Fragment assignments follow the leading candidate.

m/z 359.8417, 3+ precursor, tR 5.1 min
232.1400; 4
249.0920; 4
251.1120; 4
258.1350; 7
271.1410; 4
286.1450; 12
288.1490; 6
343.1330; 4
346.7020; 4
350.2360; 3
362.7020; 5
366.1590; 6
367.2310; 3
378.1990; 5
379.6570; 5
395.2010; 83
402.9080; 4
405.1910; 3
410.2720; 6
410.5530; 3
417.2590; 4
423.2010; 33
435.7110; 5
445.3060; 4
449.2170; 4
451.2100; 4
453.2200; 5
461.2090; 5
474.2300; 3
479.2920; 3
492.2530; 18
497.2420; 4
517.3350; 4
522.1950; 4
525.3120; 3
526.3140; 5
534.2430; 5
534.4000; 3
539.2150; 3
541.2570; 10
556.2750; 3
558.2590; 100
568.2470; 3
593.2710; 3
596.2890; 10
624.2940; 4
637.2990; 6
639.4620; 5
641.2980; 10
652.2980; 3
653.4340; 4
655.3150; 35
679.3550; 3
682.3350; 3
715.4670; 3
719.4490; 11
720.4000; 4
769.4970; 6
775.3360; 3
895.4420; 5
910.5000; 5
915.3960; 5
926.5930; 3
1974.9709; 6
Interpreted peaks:
y3	395.20
y4	558.26
y5	655.32
y7(2+)	461.21
b2	286.15
b3	423.20
y6-NH3	775.34
b3-H2O	405.19
Top hit: REHPYGRY
Match probability: 99%
Modified residues: none

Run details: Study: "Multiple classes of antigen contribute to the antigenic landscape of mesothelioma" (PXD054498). The sample originates from Homo sapiens. Sample conditions: material: pleural effusion cells; clinical group: epithelioid malignant pleural mesothelioma; extract: HLA class I peptides (W6/32 immunoprecipitation). Was there a digestion step? No, the peptides were measured without protease treatment. The spectra were recorded on Bruker Daltonics timsTOF series.